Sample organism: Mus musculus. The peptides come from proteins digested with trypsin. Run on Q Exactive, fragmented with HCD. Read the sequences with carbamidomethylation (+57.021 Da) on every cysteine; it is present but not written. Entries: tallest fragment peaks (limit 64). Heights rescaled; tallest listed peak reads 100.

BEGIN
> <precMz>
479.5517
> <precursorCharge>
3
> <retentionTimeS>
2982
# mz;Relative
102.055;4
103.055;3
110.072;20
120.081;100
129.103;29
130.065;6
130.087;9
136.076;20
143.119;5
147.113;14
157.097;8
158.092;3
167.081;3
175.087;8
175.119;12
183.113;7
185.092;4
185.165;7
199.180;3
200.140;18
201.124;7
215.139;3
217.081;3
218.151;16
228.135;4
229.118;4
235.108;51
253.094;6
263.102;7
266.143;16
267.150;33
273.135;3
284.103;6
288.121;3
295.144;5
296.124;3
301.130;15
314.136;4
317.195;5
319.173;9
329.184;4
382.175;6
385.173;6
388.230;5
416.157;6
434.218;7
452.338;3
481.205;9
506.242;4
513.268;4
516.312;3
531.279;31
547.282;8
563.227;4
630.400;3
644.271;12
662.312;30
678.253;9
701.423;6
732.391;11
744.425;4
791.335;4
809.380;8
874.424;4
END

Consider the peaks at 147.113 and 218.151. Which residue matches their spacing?
Here the gap is 71.038, a match for alanine (A) with its residue mass of 71.037.

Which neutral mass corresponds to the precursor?
The neutral mass is 1435.633 Da, from (m/z − 1.00728) × 3.

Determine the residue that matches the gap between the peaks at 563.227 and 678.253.
Taking the difference yields 115.026, in agreement with aspartate (D), residue mass 115.027.

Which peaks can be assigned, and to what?
147.11 y1 +K, 218.15 y2 +A, 531.28 y5 +PSE, 266.14 y5++, 874.42 y8 +DLD, 506.24 y9++ +H, 263.10 b2 +DF, 563.23 b4 +YH, 678.25 b5 +D, 791.34 b6 +L, 129.10 y1-H2O, 130.09 y1-NH3, 200.14 y2-H2O, 201.12 y2-NH3, 329.18 y3-H2O, 513.27 y5-H2O, 235.11 a2, 157.10 PS-CO internal, 167.08 PS-H2O internal, 185.09 PS internal, 217.08 SE internal, 229.12 DL internal, 253.09 HD internal, 273.14 YH-CO internal, 288.12 SEA internal, 296.12 PSE-H2O internal, 301.13 YH internal, 314.14 PSE internal, 385.17 PSEA internal, 416.16 YHD internal, 481.21 HDLD internal, 102.06 Imm-E, 110.07 Imm-H, 120.08 Imm-F, 136.08 Imm-Y

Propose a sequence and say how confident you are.
DFYHDLDPSEAK [almost certain]

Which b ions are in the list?
b2, b4, b5 and b6.